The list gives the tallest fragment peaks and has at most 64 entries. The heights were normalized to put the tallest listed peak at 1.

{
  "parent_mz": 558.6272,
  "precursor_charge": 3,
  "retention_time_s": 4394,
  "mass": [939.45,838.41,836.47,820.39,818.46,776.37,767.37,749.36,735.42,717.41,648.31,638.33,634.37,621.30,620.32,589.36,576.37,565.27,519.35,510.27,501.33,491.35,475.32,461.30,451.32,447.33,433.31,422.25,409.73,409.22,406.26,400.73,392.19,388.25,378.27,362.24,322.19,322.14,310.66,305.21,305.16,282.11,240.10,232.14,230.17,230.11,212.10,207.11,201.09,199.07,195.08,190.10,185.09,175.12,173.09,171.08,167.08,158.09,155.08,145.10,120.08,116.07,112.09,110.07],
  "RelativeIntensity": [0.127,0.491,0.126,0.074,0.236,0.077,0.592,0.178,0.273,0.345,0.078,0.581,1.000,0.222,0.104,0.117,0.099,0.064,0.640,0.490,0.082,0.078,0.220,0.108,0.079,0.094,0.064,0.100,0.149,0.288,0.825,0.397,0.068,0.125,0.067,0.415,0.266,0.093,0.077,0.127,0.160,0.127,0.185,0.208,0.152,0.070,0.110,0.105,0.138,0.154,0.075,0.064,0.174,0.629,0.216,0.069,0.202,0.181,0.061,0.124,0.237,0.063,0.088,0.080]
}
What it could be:
1) [TMTpro]-TIDTTAEQTSFR (99%)
Chemical formula: C65[13C]7H117N17[15N]2O26 | Calculated mass: 1672.8593 Da | Mass error: +0.3 ppm | Share of listed intensity explained: 70% | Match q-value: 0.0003 | Protein's organism: Homo sapiens | Measured neutral mass: 1672.860 Da
Ion assignments:
634.37,b3
406.26,b1
519.35,b2
175.12,y1
767.37,y6
638.33,y5
838.41,y7
510.27,y4
717.41,b4-H2O
409.22,y3
735.42,b4
322.19,y2
120.08,immonium F
818.46,b5-H2O
621.30,y5-NH3
173.09,internal TA
158.09,y1-NH3
749.36,y6-H2O
305.16,y2-NH3
201.09,internal AE
305.21,tag ion
939.45,y8
836.47,b5
145.10,internal TA-CO
212.10,internal QT-H2O
620.32,y5-H2O
112.09,immonium R-NH3
501.33,b2-H2O
491.35,a2
310.66,y5-H2O^2
820.39,y7-H2O
230.11,internal QT
392.19,y3-NH3
378.27,a1
155.08,internal TA-H2O

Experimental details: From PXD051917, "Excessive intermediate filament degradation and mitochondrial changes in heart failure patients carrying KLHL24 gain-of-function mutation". The sample derives from Homo sapiens. Protease used: trypsin. Instrument: Orbitrap Exploris 480 (fragmentation by HCD).